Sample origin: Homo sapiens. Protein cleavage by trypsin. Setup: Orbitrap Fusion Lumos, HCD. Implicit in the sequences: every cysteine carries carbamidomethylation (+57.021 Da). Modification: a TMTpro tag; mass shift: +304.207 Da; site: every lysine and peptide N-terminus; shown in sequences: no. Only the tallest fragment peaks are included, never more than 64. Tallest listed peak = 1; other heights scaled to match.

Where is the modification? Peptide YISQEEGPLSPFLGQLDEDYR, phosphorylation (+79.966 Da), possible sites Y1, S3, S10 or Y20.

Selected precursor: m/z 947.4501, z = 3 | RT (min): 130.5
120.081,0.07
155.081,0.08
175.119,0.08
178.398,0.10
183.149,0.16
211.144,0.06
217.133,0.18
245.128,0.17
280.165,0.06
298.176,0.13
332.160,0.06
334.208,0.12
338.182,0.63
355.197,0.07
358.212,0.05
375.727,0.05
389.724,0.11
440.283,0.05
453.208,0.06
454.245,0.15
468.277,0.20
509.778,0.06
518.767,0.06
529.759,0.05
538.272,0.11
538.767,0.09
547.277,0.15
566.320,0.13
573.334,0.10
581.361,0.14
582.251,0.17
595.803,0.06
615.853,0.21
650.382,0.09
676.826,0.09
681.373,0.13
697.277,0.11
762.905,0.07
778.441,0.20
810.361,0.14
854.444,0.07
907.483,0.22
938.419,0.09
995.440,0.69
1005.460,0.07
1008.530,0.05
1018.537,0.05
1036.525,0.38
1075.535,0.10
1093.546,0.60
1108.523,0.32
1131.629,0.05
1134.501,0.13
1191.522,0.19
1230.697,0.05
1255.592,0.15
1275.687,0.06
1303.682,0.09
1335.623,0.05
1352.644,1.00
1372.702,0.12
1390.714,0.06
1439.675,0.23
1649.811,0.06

Site: S3. Peptide: YIS(ph)QEEGPLSPFLGQLDEDYR. Evidence: b1 at 468.277 and b2 at 581.361. Fits S3. Does not fit Y1. There is a fit between b6 at 1134.501, b7 at 1191.522 and y12 at 1439.675 and S3, and none between b6 at 1134.501, b7 at 1191.522 and y12 at 1439.675 and S10. With the modification on S3 there is a fit to y2 at 338.182, y8 at 995.440 and y11 at 1352.644; with it on Y20 there is not.

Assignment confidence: near certain
Fragment matches: 175.119 = y1, 338.182 = y2, 453.208 = y3, 582.251 = y4, 697.277 = y5, 810.361 = y6, 938.419 = y7, 995.440 = y8, 1108.523 = y9, 1255.592 = y10, 1352.644 = y11, 676.826 = y11++, 1439.675 = y12, 1649.811 = y14, 468.277 = b1, 581.361 = b2, 1005.460 = b5, 1134.501 = b6, 1191.522 = b7, 1335.623 = y11-NH3, 650.382 = b3-H3PO4, 778.441 = b4-H3PO4, 907.483 = b5-H3PO4, 1036.525 = b6-H3PO4, 1093.546 = b7-H3PO4, 1303.682 = b9-H3PO4, 1390.714 = b10-H3PO4, 440.283 = a1, 155.081 = int. GP, 183.149 = int. PL-CO, 211.144 = int. PL, 217.133 = int. PF-CO, 245.128 = int. PF, 280.165 = int. PLS-H2O, 298.176 = int. PLS, 332.160 = int. SPF, 355.197 = int. GPLS, 358.212 = int. PFL, 120.081 = F immonium